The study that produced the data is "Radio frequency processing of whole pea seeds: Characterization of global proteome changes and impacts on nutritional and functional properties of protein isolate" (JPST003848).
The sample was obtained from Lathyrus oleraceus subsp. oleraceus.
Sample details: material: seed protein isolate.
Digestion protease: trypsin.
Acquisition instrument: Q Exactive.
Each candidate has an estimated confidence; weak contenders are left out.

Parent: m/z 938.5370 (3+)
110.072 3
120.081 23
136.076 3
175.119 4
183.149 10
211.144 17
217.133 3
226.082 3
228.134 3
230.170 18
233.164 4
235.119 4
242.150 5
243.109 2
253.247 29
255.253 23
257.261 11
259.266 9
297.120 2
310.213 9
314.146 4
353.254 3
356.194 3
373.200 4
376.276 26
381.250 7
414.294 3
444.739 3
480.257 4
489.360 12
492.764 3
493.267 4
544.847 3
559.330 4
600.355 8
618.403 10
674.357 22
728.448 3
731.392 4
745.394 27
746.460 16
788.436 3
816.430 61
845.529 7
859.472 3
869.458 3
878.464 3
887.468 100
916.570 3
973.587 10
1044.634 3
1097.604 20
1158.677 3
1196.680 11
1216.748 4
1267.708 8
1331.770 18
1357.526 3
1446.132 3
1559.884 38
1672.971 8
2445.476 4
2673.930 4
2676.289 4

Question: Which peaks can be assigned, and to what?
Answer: immonium F = 120.081, PL-CO internal = 183.149, PL internal = 211.144, VQ internal = 228.134, intact tag = 230.170, LQ internal = 242.150, QN internal = 243.109, PLV internal = 310.213, QNA internal = 314.146, LQN internal = 356.194, y1 = 376.276, APLV internal = 381.250, y2 = 489.360, b3 = 559.330, y3 = 618.403, b4 = 674.357, y4-H2O = 728.448, b5 = 745.394, y4 = 746.460, a6 = 788.436, b6 = 816.430, y5 = 845.529, a7 = 859.472, b7-H2O = 869.458, b7 = 887.468, y6 = 916.570, y7 = 973.587, y8 = 1044.634, b9 = 1097.604, y9 = 1158.677, b10 = 1196.680, b11 = 1267.708

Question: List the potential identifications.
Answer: [TMT6plex]-SLEDAAAPLVAFLQNAGAVQELK[TMT6plex] (99%)

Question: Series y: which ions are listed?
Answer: y1, y2, y3, y4, y5, y6, y7, y8 and y9.

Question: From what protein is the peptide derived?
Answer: Eukaryotic translation initiation factor 3 subunit E (KIW84_056879, A0A9D4X241, Pisum sativum), residues 85 to 107 (shared; other genes: 1).

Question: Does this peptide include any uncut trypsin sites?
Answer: Zero missed sites.

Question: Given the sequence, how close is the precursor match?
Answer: The theoretical m/z is 938.5320, which gives an error of +5.4 ppm.